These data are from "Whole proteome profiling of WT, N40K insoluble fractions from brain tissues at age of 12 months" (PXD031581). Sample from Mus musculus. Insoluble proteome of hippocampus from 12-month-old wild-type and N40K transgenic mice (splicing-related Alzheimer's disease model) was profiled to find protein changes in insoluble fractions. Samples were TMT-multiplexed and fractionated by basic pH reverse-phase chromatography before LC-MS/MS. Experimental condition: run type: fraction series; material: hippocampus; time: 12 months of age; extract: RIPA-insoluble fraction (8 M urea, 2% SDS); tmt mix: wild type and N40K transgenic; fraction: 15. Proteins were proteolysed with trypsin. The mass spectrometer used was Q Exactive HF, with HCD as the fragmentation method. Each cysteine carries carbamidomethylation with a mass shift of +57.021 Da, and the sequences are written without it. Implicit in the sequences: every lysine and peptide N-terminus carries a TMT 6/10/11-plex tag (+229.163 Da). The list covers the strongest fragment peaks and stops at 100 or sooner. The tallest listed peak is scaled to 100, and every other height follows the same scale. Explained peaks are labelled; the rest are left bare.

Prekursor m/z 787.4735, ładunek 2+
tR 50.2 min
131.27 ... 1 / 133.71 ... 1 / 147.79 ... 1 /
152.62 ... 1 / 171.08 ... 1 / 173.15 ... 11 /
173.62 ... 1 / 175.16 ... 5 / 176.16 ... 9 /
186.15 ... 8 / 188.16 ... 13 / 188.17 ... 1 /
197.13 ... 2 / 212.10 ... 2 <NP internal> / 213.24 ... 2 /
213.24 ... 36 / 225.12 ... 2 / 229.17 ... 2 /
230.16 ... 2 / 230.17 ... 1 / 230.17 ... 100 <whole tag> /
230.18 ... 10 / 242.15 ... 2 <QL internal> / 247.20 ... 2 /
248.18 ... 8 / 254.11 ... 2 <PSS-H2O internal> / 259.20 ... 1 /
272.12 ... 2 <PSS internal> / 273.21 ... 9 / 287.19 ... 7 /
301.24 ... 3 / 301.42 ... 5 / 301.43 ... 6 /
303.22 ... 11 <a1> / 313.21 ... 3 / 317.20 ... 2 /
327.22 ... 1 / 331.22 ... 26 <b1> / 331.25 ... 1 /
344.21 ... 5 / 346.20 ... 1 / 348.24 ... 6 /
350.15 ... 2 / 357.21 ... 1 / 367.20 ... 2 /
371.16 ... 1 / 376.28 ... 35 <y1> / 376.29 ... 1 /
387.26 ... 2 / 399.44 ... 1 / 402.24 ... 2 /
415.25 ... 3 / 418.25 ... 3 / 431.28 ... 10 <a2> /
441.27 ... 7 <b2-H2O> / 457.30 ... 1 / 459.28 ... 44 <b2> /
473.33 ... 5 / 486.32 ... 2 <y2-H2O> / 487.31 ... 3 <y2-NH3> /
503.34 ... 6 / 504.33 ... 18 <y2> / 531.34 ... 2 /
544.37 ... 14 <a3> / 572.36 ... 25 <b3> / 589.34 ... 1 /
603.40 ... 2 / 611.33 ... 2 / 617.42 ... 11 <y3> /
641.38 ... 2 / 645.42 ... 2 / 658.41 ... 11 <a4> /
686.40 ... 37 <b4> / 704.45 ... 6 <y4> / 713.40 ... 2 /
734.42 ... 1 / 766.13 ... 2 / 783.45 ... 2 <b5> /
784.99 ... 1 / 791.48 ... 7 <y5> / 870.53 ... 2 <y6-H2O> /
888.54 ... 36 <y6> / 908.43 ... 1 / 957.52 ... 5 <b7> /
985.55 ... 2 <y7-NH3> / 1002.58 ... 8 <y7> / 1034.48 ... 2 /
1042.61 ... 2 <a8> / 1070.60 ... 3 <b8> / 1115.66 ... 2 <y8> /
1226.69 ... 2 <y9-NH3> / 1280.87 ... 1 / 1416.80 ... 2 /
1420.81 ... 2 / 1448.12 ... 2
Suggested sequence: TQLNPSSLQK
ID confidence: 99%
Elemental formula: C63[13C]8H122N16[15N]2O21; Calculated monoisotopic mass: 1572.9241 Da; Intensity explained: 66%; Bond coverage: 9 of 9; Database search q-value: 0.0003; Observed mass: 1572.932 Da; Order taken from the database: none